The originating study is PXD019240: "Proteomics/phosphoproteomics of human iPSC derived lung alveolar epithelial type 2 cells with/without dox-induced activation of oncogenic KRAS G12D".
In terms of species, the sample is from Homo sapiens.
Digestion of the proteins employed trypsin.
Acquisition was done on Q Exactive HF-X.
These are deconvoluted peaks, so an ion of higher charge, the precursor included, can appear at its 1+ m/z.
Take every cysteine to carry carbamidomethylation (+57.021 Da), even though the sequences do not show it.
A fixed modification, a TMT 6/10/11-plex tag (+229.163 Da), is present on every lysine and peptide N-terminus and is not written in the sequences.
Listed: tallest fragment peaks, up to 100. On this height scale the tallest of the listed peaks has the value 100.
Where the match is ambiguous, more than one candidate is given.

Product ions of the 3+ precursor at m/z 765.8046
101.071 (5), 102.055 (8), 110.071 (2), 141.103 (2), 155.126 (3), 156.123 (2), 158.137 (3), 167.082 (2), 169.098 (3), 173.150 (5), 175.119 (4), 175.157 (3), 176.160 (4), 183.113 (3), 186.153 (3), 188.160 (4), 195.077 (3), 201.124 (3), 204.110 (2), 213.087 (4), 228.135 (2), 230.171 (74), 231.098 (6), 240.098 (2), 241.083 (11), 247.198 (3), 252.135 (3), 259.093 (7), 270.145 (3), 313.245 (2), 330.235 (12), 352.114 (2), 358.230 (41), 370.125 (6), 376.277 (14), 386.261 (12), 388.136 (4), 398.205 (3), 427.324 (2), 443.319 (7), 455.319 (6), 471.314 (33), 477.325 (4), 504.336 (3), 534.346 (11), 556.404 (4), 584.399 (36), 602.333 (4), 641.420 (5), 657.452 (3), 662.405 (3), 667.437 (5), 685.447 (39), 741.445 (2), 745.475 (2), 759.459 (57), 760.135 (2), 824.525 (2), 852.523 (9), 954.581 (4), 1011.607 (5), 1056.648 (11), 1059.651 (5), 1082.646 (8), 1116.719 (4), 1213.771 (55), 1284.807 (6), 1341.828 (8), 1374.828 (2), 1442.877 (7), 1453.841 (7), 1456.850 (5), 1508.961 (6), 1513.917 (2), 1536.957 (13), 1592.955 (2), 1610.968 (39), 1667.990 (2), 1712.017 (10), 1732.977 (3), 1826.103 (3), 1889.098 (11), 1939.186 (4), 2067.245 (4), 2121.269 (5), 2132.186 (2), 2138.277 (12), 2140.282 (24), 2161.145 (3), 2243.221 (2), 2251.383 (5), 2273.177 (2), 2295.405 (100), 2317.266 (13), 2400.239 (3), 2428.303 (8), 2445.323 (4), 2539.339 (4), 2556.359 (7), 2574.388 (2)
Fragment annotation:
376.277: y_1 +K
477.325: y_2 +T
534.346: y_3 +G
662.405: y_4 +Q
759.459: y_5 +P
1116.719: y_6 +K
1213.771: y_7 +P
1284.807: y_8 +A
1341.828: y_9 +G
1442.877: y_10 +T
1513.917: y_11 +A
1610.968: y_12 +P
1712.017: y_13 +T
358.230: b_1 +Q
471.314: b_2 +L
584.399: b_3 +L
685.447: b_4 +T
954.581: b_7 +PAT
1011.607: b_8 +G
1082.646: b_9 +A
1536.957: b_11 +PK
741.445: y_5-H2O
1592.955: y_12-H2O
667.437: b_4-H2O
330.235: a_1
443.319: a_2
556.404: a_3
657.452: a_4
1508.961: a_11
760.135: precursor-NH3^3
2295.405: precursor
141.103: PA-CO internal
169.098: PA internal
252.135: TPA-H2O internal
270.145: TPA internal
398.205: PATGA internal
427.324: PK-CO internal
455.319: PK internal
101.071: imm. Q
230.171: tag ion
Hits: {"QLLTPATGAPKPQGTK": "secure"}
Modifications: only the fixed ones | Calculated monoisotopic mass: 2294.3931 Da | Mass error: -0.5 ppm | Share of listed intensity explained: 69% | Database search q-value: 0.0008 | Protein's organism: Homo sapiens | Measured neutral mass: 2294.392 Da | Order taken from the database: none